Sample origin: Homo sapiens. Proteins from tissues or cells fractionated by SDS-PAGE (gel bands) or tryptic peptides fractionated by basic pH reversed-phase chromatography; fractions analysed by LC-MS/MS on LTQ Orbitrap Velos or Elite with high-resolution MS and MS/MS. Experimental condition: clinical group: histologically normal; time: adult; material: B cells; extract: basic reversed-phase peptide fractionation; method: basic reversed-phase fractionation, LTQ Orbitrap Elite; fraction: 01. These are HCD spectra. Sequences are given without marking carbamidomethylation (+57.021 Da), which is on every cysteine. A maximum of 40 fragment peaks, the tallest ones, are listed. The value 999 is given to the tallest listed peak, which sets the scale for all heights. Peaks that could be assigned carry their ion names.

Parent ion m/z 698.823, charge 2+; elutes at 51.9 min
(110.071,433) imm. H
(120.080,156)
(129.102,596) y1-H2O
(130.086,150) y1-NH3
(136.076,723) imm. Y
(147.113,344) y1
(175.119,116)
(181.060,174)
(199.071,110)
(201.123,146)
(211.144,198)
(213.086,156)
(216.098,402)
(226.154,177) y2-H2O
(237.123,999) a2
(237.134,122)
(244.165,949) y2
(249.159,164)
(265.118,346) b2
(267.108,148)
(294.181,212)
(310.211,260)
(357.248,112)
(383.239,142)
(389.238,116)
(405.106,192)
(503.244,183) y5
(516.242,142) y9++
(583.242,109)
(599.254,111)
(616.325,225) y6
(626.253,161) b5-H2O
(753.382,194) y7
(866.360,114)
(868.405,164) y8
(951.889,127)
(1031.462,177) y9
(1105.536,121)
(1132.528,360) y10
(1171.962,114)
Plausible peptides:
  TYTYDHLGDSPK - confident
Elemental formula: C62H89N15O22
Monoisotopic mass: 1395.6307 Da
Intensity explained: 64%
Bond coverage: 8 of 11
Source protein: NADH-ubiquinone oxidoreductase 75 kDa subunit, mitochondrial (NDUFS1, P28331)
Neutral mass: 1395.631 Da
Stretches of unproven order: T1-Y2, G8-S10